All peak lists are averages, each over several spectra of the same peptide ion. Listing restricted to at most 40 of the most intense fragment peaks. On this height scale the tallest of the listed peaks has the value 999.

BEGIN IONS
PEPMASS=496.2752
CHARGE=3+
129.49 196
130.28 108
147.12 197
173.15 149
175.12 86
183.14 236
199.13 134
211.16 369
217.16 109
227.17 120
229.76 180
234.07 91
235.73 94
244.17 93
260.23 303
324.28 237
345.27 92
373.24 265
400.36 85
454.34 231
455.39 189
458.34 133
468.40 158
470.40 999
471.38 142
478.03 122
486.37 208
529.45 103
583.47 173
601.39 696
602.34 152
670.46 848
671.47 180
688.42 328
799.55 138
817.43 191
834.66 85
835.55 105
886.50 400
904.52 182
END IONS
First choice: SREIDSESLPLLK
Confidence in the match: 0.99
Molecular formula: C64H111N17O23
Bond coverage: 9 of 12
Residues the ladder does not order: S1-R2, E3-I4, P10-L11
Peak identities: y1 147.12; b2-NH3 227.17; y4^2+ 235.73; b2 244.17; y2 260.23; b3 or y3 373.24; y7^2+ or b7-H2O^2+ 400.36; a4 458.34; b4-H2O 468.40; y4 470.40; y4 isotope 471.38; b4 486.37; y5 583.47; b5 601.39; b5 isotope 602.34; y6 670.46; y6 isotope 671.47; b6 688.42; y7 799.55; b7 817.43; y8 886.50; b8 904.52

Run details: Organism of origin: Zea mays. Acquired with HCD fragmentation. Low-resolution MS/MS; allow 0.5 m/z on fragment masses.